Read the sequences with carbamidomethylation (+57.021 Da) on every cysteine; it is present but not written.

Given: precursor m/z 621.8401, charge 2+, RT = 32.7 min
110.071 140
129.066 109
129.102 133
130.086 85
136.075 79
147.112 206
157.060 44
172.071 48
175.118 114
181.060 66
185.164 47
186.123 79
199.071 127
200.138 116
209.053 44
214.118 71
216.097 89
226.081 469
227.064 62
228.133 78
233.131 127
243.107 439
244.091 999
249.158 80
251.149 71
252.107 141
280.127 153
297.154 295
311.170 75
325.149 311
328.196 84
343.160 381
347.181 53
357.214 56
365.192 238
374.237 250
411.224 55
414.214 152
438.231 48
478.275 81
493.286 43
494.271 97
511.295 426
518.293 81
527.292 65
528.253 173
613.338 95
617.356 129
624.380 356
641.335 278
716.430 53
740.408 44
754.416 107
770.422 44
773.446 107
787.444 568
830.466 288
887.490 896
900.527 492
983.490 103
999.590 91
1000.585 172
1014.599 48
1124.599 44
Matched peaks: y1 +K at 147.112, y3 +NI at 374.237, y4 +H at 511.295, y5 +L at 624.380, y6 +Y at 787.444, y7 +L at 900.527, y8 +V at 999.590, b2 +EN at 244.091, b3 +V at 343.160, b8 at 983.490, y1-H2O at 129.102, y1-NH3 at 130.086, y3-NH3 at 357.214, y4-H2O at 493.286, y4-NH3 at 494.271, y6-NH3 at 770.422, b2-H2O at 226.081, b2-NH3 at 227.064, b3-H2O at 325.149, b4-H2O at 438.231, a2 at 216.097, internal NV-CO at 186.123, internal NI-CO at 200.138, internal NV at 214.118, internal NI at 228.133, internal LH at 251.149, internal HN at 252.107, internal LHN at 365.192, internal YLH at 414.214, internal LHNI at 478.275, internal LYLH at 527.292, internal YLHN at 528.253, immonium H at 110.071, immonium Y at 136.075
Ranked matches:
  ENVLYLHNIK (99%)
Modifications: none
Calculated monoisotopic mass: 1241.6768 Da
Matched intensity: 61%
Backbone bonds with an ion: 8 of 9
Observed mass: 1241.666 Da
Residues whose order the peaks leave open: E1-N2
Likely also present: AGNLGGGVVTIER (2+, m/z 621.84): b2 at 129.066, y1 at 175.118, b3 at 243.107, y4 at 518.293, y5 at 617.356, y6 at 716.430, y7 at 773.446, y8 at 830.466, y9 at 887.490

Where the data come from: Proteins were cut into peptides with trypsin. Spectra were acquired by HCD fragmentation; the instrument was Orbitrap Exploris 480.